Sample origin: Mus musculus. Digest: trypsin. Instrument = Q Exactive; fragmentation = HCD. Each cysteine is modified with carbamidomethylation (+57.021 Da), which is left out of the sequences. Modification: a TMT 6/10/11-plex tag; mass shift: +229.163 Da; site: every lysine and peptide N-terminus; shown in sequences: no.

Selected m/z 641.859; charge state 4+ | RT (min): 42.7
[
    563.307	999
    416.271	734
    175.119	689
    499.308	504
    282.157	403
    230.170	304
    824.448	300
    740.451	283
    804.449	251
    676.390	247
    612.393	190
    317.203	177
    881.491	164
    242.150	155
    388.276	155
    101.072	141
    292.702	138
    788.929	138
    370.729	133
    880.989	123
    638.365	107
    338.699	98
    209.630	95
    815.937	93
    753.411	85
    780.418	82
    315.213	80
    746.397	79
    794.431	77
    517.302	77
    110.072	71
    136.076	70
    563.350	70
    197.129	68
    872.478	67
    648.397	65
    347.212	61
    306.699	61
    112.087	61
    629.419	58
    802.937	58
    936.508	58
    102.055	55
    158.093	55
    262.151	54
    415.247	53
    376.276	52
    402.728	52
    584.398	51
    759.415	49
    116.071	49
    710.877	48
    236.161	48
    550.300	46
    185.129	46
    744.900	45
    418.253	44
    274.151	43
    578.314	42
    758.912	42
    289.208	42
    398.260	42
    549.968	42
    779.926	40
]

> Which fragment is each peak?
{"y1 +R": 175.119, "y3 +SR": 418.253, "y3++": 209.630, "y4++ +E": 274.151, "y6++ +KE": 517.302, "y8++ +LE": 638.365, "y10++ +TE": 753.411, "y11++ +A": 788.929, "y12++ +A": 824.448, "y12+++": 549.968, "y13++ +I": 880.989, "b1 +S": 317.203, "b2 +V": 416.271, "b3 +M[Oxidation]": 563.307, "b4 +L": 676.390, "b5 +Q": 804.449, "y1-NH3": 158.093, "y10-NH3++": 744.900, "y11-H2O++": 779.926, "y11-NH3++": 780.418, "y12-NH3++": 815.937, "y13-NH3++": 872.478, "y14-NH3++": 936.508, "b2-H2O": 398.260, "b3-CH4SO": 499.308, "b4-CH4SO": 612.393, "b5-CH4SO": 740.451, "a1": 289.208, "a2": 388.276, "a4": 648.397, "IA internal": 185.129, "LQ internal": 242.150, "Imm-Q": 101.072, "Imm-E": 102.055, "Imm-R-NH3": 112.087, "whole tag": 230.170, "y12+++ 13C": 550.300, "y13++ 13C": 881.491}

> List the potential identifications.
1. SVM[Oxidation]LQIAATELEKEESRR (near certain, 99%)

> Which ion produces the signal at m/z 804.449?
m/z 804.449 = b5; the first 5 residues (SVMLQ), charge 1+.

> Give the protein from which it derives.
Troponin I, fast skeletal muscle (Tnni2, P13412), residues 20 to 37.

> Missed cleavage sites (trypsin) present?
2 in total, after K13 and R17.